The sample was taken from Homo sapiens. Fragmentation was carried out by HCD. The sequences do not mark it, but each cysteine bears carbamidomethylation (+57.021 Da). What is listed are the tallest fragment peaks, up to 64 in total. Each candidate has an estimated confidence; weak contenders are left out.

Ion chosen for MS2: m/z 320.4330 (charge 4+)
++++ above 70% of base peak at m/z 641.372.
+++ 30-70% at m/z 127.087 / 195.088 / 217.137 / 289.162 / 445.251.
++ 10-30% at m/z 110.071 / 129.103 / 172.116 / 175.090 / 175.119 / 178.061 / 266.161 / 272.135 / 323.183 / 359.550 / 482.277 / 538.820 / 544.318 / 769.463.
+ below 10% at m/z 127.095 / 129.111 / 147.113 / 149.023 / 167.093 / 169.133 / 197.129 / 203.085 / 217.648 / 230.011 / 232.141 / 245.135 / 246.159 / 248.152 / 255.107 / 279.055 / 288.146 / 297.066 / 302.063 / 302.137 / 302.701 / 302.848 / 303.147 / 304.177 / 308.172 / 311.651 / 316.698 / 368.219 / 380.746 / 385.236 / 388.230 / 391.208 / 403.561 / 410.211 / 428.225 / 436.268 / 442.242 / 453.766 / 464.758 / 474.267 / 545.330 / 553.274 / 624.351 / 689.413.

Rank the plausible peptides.
- AMLGHKPVGVNR | confident, 99%

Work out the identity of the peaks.
ion	m/z
imm H	110.071
int GH-CO	167.093
int PV-CO	169.133
a2	175.090
y1	175.119
int GH	195.088
int PV	197.129
b2	203.085
int HK	266.161
y2-NH3	272.135
y2	289.162
y8+++	302.848
int LGH	308.172
int GHK	323.183
y10+++	359.550
y7++	385.236
y3	388.230
y4-NH3	428.225
int LGHK	436.268
y4	445.251
y8++	453.766
y9++	482.277
y10++	538.820
y5	544.318
y6-NH3	624.351
y6	641.372
y7	769.463

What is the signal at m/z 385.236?
Ion: y7++. m/z: 385.236. Corresponds to the last 7 residues (KPVGVNR), charge 2+.